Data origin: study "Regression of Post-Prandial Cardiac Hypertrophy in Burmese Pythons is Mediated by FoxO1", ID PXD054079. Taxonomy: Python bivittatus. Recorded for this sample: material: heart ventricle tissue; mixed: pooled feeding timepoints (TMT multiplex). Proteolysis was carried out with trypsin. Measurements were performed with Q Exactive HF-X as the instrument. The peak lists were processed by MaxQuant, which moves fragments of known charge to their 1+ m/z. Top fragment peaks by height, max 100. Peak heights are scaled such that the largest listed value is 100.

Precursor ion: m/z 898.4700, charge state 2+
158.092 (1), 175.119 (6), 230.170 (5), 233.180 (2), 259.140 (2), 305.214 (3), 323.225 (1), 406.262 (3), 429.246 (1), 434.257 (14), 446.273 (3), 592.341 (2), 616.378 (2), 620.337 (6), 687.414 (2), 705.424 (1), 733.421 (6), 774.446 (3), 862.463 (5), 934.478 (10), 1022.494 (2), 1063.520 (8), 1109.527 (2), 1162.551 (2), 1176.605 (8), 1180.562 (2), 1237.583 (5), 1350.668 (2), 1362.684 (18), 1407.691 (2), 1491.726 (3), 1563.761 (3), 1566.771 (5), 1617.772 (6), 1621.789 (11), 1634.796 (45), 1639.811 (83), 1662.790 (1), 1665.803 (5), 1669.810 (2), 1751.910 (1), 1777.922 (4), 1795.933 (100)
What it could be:
1. [TMTpro]-EWLEC[Carbamidomethyl]SAGIGLTR	99%
Modified residues: a TMTpro tag on the N-terminus and carbamidomethylation on C5 | Molecular formula: C72[13C]7H127N19[15N]2O24S | Precursor error: -0.3 ppm | Explained intensity: 56% | Bond coverage: 11 of 12 | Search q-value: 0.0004 | Protein match: NADH dehydrogenase [ubiquinone] iron-sulfur protein 5 (NDUFS5, A0A9F2WI30) | Order taken from the database: L11-T12
Peak labels: y1-NH3 (158.092), y1 (175.119), y2-NH3 (259.140), whole tag (305.214), a1 (406.262), y4-NH3 (429.246), b1 (434.257), y4 (446.273), a2 (592.341), y6 (616.378), b2 (620.337), y7 (687.414), a3 (705.424), b3 (733.421), y8 (774.446), b4 (862.463), y9 (934.478), b5 (1022.494), y10 (1063.520), b6 (1109.527), b7-H2O (1162.551), y11 (1176.605), b7 (1180.562), b8 (1237.583), b9 (1350.668), y12 (1362.684), b10 (1407.691), p (1795.933)